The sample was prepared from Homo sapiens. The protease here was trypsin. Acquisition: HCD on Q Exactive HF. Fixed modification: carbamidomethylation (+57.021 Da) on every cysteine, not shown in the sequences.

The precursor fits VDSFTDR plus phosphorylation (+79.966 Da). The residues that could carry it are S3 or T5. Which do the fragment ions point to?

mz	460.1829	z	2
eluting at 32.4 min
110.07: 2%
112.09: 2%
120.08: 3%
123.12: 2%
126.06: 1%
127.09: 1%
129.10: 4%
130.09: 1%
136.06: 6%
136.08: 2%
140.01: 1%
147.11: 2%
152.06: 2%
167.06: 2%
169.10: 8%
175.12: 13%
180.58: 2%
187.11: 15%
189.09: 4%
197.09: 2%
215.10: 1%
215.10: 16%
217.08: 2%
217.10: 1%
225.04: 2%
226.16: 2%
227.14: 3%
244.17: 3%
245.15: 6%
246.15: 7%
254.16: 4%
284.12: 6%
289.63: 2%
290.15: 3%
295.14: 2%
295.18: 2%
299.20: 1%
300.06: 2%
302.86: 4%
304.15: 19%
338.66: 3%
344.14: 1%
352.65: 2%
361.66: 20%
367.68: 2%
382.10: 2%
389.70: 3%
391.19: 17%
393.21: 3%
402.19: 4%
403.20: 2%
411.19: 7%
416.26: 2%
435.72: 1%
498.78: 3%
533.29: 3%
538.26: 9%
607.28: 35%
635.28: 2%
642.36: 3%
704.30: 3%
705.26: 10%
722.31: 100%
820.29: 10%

So it is S3: VDS(+79.97)FTDR. There is a fit between b3 at 382.10, y3 at 391.19 and y4 at 538.26 and S3, and none between b3 at 382.10, y3 at 391.19 and y4 at 538.26 and T5.

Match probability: 0.99
Fragment matches:
| m/z | ion |
|---|---|
| 175.12 | y1 |
| 290.15 | y2 |
| 391.19 | y3 |
| 538.26 | y4 |
| 705.26 | y5 |
| 820.29 | y6 |
| 215.10 | b2 |
| 382.10 | b3 |
| 607.28 | y5-H3PO4 |
| 304.15 | y5-H3PO4++ |
| 722.31 | y6-H3PO4 |
| 361.66 | y6-H3PO4++ |
| 197.09 | b2-H2O |
| 284.12 | b3-H3PO4 |
| 187.11 | a2 |
| 411.19 | parent-H3PO4++ |
| 189.09 | internal TD-CO |
| 217.08 | internal TD |
| 112.09 | Imm-R-NH3 |
| 120.08 | Imm-F |